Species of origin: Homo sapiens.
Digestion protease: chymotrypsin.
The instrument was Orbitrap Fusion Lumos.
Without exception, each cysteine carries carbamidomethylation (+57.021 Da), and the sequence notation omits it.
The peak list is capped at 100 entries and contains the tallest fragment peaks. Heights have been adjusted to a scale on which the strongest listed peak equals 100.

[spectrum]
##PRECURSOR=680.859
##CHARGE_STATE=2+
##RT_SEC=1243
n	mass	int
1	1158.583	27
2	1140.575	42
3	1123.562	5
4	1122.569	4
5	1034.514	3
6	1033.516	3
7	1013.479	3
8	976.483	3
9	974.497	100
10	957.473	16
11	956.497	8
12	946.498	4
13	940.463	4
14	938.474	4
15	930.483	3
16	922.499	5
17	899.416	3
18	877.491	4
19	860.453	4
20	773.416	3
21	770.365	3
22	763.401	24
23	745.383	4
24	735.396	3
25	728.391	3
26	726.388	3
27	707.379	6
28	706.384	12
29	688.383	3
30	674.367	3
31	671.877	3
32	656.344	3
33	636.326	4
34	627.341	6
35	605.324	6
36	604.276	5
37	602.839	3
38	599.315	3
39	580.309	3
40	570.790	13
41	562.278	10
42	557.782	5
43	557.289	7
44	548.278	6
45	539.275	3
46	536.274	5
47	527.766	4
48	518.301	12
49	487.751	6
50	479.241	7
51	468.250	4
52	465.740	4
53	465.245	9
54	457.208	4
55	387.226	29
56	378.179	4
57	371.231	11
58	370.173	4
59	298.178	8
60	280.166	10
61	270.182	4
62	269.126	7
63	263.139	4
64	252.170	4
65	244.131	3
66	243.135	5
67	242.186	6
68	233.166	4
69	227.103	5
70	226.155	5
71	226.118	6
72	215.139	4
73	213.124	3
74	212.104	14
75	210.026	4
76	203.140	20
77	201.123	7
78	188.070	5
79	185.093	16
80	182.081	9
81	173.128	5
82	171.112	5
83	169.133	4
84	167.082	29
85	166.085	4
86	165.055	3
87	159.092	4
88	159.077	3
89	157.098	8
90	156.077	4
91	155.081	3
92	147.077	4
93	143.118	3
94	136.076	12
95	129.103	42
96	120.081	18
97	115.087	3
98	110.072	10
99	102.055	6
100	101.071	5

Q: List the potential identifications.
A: KLEFSTGPNPSIA
Confidence in the match: 0.99

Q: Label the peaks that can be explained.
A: 102.055 (imm. E) | 120.081 (imm. F) | 155.081 (int. GP) | 157.098 (int. PS-CO) | 159.077 (int. TG) | 167.082 (int. PS-H2O) | 173.128 (int. SI-CO) | 185.093 (int. PS) | 201.123 (int. SI) | 203.140 (y2) | 212.104 (int. PN) | 215.139 (int. LE-CO) | 242.186 (b2) | 243.135 (int. LE) | 269.126 (int. GPN) | 280.166 (int. PSI-H2O) | 298.178 (int. PSI) | 370.173 (int. TGPN) | 371.231 (b3) | 387.226 (y4) | 479.241 (b9-NH3^2) | 487.751 (b9^2) | 518.301 (b4) | 527.766 (b10-NH3^2) | 536.274 (b10^2) | 570.790 (b11-H2O^2) | 580.309 (y6-H2O) | 605.324 (b5) | 627.341 (b12-H2O^2) | 706.384 (b6) | 745.383 (b7-H2O) | 763.401 (b7) | 860.453 (b8) | 946.498 (a9) | 956.497 (b9-H2O) | 957.473 (b9-NH3) | 974.497 (b9) | 1140.575 (b11-H2O) | 1158.583 (b11)